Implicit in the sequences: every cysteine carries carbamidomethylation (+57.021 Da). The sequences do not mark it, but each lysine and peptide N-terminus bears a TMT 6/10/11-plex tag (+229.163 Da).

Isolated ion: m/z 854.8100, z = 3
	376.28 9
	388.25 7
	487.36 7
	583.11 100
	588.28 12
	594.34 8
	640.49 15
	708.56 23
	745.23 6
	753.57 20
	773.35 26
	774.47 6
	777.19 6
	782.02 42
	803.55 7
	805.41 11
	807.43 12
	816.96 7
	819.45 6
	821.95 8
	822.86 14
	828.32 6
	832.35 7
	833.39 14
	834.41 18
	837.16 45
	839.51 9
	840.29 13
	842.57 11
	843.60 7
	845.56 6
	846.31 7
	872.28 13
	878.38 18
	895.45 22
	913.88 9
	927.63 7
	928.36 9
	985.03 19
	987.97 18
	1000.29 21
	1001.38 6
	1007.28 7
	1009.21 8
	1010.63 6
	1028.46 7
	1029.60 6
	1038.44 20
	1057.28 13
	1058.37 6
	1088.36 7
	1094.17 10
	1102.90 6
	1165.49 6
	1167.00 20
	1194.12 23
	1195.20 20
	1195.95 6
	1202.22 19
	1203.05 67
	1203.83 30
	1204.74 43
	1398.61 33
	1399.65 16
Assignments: 376.28 is y1, 594.34 is y3, 708.56 is y4, 807.43 is y5, 583.11 is y6++, 640.49 is y7++, 753.57 is y9++, 782.02 is y10++, 895.45 is y12++, 987.97 is y14++, 1038.44 is y15++, 1088.36 is y16++, 388.25 is b2, 487.36 is b3, 588.28 is b4, 773.35 is b6, 872.28 is b7, 1398.61 is b12, 878.38 is b13++, 928.36 is b14++, 985.03 is b15++, 1028.46 is b16++, 1094.17 is b17++, 837.16 is y11-H2O++, 774.47 is b6 iso1, 1399.65 is b12 iso1
Call: GTVTGQVQGPEDKVNSMK (99%)
Monoisotopic mass: 2561.4092 Da; Matched intensity: 52%; Bonds covered: 14 of 17; Taxon: Homo sapiens; Observed mass: 2561.408 Da; Order not fixed by the main ion series: G1-T2, G5-Q6, P10-E11

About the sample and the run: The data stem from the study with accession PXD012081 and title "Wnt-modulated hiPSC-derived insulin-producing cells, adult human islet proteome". organism=Homo sapiens. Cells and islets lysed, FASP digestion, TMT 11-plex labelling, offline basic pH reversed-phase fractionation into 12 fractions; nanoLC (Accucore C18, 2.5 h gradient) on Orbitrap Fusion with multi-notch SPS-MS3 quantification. Sample conditions: run type: fraction series; material: hiPSC-derived pancreatic endocrine cells and adult pancreatic islets (mixed in TMT pool); extract: basic pH reversed-phase peptide fraction. The protease used was trypsin. The spectra come from Orbitrap Fusion, and fragmentation was by CID. Fragment tolerance: 0.5 m/z.